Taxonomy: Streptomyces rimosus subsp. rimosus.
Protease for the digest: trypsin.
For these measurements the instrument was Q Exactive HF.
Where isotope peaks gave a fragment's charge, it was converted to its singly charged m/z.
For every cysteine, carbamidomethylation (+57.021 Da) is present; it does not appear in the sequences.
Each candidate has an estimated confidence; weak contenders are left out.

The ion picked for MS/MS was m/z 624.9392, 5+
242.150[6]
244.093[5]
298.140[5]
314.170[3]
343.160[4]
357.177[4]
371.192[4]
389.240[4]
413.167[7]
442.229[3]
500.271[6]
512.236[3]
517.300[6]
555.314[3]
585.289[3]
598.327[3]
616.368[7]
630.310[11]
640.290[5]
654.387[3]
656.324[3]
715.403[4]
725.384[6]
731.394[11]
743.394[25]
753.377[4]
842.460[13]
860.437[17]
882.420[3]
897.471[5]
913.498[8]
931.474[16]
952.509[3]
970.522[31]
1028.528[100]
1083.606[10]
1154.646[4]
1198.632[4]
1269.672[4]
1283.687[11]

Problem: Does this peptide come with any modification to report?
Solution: No modifications to list.

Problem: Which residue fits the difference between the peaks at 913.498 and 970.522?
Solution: The residue mass of glycine (G) is 57.021, which matches the gap of 57.024.

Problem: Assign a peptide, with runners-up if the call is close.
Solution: AATKEEIVAGLAEIVNEIAGIPAEDVQLEK, very high

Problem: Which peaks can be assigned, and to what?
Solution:
int. QL 242.150
int. NE 244.093
int. PAE 298.140
int. LAE 314.170
int. VNE 343.160
int. NEI 357.177
int. QLE 371.192
y(3) 389.240
int. PAED 413.167
y(4)-NH3 500.271
int. PAEDV 512.236
y(4) 517.300
y(5) 616.368
b(6) 630.310
int. PAEDVQ 640.290
a(7) 715.403
b(7)-H2O 725.384
y(6) 731.394
b(7) 743.394
b(8) 842.460
y(7) 860.437
b(9) 913.498
y(8) 931.474
b(10)-H2O 952.509
b(10) 970.522
y(9) 1028.528
b(11) 1083.606
b(12) 1154.646
y(11) 1198.632
y(12) 1269.672
b(13) 1283.687

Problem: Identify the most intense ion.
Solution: At m/z 1028.528 the ion is y(9), which denotes the last 9 residues (PAEDVQLEK), charge 1+.

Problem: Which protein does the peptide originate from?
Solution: Acyl carrier protein (acpP2, A0ABY3Z7A5), residues 2 to 31.